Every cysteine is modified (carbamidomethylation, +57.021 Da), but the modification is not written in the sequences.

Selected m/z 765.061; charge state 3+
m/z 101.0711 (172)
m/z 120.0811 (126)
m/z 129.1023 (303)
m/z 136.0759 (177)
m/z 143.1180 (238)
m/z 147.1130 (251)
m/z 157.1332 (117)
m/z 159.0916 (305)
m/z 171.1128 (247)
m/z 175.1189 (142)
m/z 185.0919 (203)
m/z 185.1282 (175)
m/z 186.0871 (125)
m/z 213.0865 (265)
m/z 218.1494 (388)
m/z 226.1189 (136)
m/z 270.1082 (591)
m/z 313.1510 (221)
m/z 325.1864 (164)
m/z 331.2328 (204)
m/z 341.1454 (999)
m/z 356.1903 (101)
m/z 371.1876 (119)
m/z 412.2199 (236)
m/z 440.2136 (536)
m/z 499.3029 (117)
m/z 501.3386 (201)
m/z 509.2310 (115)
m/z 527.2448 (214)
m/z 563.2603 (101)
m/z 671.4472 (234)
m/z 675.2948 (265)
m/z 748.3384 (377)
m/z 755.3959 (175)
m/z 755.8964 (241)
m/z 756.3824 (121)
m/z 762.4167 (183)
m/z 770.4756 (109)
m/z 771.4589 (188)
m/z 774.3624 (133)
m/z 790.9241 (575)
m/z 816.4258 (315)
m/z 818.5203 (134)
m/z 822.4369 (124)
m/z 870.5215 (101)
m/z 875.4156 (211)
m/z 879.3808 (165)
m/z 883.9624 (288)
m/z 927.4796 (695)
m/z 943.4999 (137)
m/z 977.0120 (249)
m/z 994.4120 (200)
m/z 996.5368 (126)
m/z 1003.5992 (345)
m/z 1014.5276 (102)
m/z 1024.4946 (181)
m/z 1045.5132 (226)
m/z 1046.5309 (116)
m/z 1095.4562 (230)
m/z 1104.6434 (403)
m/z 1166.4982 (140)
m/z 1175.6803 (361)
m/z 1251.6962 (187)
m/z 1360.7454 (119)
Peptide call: DPGAVSWGGGSAGGTDHIAVGLIAK (0.99)
Formula: C100H157N29O33 | Intensity explained: 57% | Bonds covered: 13 of 24 | Residues the ladder does not order: D1-P2, G9-A12, G13-I18, A19-V20, G21-L22
Peaks accounted for: y(1) 147.1130 | y(2) 218.1494 | y(3) 331.2328 | y(5) 501.3386 | y(7) 671.4472 | y(13) 1251.6962 | y(17)++ 762.4167 | y(18)++ 790.9241 | y(19)++ 883.9624 | y(20)++ 927.4796 | y(21)++ 977.0120 | b(2) 213.0865 | b(3) 270.1082 | b(4) 341.1454 | b(5) 440.2136 | b(6) 527.2448 | y(1)-H2O 129.1023 | b(6)-H2O 509.2310 | a(2) 185.0919 | a(4) 313.1510 | a(5) 412.2199 | AV-CO internal 143.1180 | IA-CO internal 157.1332 | AV internal 171.1128 | IA internal 185.1282 | AGG internal 186.0871 | PGA internal 226.1189 | PGAV internal 325.1864 | W immonium 159.0916
Probable second peptide in the scan: IPSAVGYQPTLATDMGQMQER [z=3] - y(1) 175.1189 | y(4) 563.2603 | y(6) 748.3384 | b(8) 816.4258 | y(7) 879.3808 | y(8) 994.4120 | b(10) 1014.5276 | y(9) 1095.4562 | y(10) 1166.4982

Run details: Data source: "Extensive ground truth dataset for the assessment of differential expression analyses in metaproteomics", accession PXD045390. Cleaved with trypsin. These are HCD spectra acquired on Orbitrap Exploris 480.